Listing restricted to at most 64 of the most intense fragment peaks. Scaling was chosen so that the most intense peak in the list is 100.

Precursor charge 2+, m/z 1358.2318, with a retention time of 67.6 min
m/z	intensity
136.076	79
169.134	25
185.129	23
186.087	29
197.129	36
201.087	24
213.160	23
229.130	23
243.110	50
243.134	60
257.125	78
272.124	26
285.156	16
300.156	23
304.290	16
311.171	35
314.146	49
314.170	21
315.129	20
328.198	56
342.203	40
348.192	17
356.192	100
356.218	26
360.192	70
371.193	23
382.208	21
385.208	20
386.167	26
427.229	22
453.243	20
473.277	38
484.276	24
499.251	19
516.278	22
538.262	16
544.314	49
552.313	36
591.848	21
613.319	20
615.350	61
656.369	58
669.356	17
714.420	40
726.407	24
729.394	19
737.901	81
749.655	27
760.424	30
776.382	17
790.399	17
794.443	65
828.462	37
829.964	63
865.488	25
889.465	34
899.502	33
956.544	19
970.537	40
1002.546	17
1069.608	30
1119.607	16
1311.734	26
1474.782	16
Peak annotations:
m/z 356.192: b5
m/z 136.076: Imm-Y
m/z 257.125: y3-H2O
m/z 360.192: internal PVY
m/z 615.350: internal PVYLAA
m/z 328.198: a5
m/z 243.110: internal AGN
m/z 544.314: internal PVYLA
m/z 314.146: y4-H2O
m/z 342.203: internal VLE
m/z 970.537: b11
m/z 473.277: internal PVYL
m/z 828.462: b9
m/z 552.313: b7
m/z 899.502: b10
m/z 1069.608: b12
m/z 186.087: internal GAG
m/z 272.124: internal AAE
m/z 356.218: internal LEL
m/z 1311.734: b14
m/z 386.167: y5-NH3
m/z 371.193: internal AAEV
m/z 300.156: internal AEV
m/z 516.278: y6
m/z 314.170: internal ELA
m/z 315.129: y4-NH3
m/z 385.208: internal LAAE
m/z 453.243: b6
m/z 499.251: y6-NH3
m/z 348.192: internal YLA
m/z 1474.782: b15
m/z 285.156: b4
First choice: VGAGAPVYLAAVLEYLAAEVLELAGNAA, probable, 90%
Modifications: none | Formula: C125H199N29O38 | Calculated mass: 2714.4531 Da | Precursor mass error: -1.5 ppm | Backbone bonds with an ion: 11 of 27 | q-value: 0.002 | Stretches of unproven order: V1-G4, Y8-L9, L13-E14, L16-E22, L23-A28

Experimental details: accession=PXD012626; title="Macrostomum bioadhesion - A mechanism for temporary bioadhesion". The sample under study is from Macrostomum lignano. Experimental condition: strain: DV1. The peptides come from proteins digested with trypsin. The peptide ions were fragmented by HCD; the mass spectrometer was Q Exactive.